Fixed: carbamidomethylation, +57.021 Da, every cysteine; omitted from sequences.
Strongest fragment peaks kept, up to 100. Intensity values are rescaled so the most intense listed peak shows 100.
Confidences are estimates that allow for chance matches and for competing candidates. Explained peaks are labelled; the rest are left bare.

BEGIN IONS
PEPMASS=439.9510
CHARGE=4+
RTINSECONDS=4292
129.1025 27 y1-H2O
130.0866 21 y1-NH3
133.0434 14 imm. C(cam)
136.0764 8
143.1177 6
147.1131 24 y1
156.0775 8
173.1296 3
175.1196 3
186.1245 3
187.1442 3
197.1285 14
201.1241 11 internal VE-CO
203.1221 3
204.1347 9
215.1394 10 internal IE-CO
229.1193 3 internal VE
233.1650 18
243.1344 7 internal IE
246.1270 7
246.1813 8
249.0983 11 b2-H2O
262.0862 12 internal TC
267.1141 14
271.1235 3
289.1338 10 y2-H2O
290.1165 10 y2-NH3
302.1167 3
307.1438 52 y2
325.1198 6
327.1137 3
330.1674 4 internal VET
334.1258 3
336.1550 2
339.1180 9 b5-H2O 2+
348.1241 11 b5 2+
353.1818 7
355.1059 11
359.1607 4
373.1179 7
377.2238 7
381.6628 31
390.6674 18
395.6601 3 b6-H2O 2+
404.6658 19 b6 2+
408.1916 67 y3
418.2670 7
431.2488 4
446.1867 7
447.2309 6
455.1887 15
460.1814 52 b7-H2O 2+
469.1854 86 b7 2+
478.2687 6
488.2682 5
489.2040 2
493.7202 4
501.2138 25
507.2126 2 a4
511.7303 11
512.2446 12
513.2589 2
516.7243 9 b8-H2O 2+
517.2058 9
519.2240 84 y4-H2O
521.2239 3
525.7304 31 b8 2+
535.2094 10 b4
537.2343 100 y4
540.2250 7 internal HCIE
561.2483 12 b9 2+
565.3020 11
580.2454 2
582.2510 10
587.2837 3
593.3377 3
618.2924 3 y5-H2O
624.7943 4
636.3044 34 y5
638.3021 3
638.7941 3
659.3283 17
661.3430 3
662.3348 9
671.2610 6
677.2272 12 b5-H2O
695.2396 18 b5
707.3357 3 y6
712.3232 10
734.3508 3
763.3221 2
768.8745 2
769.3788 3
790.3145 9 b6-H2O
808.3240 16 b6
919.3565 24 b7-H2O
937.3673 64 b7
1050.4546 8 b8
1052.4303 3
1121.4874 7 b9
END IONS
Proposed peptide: EHMHCIEIAVETCK
Match probability: 0.99
Molecular formula: C72H117N21O24S3
From protein: 4-hydroxy-tetrahydrodipicolinate synthase (dapA, A0AAE7ANC8)
Protein positions: 55-68
Measured neutral mass: 1755.775 Da
Order taken from the database: E1-H4

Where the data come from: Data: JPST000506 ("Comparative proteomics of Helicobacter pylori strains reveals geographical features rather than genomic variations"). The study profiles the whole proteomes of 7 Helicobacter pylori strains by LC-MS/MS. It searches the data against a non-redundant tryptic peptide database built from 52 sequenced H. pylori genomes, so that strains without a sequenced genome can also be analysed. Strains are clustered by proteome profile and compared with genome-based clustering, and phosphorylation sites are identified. The sample: organism: Helicobacter pylori. The peptides result from digestion with trypsin.